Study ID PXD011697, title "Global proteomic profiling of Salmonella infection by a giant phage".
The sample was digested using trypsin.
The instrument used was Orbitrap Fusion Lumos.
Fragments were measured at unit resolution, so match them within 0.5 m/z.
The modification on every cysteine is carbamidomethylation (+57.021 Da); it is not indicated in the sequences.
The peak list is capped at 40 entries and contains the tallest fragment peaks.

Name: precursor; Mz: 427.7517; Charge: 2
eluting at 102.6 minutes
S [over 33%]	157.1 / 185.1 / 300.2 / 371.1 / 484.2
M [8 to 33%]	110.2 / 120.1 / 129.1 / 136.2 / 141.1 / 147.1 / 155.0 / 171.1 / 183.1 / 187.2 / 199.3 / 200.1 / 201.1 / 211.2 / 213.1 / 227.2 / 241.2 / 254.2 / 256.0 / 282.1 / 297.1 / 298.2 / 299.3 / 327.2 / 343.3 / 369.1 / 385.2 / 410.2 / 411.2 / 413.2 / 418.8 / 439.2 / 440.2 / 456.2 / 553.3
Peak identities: {"300.2": "y3 +APL", "371.1": "y4 +A", "484.2": "y5 +I", "185.1": "b2 +LA", "157.1": "a2", "282.1": "b3-H2O or y3-H2O", "418.8": "parent-H2O^2+"}
Rank 1: LADAIAAPL
Estimated confidence: moderate, 80%
Neutral mass: 853.489 Da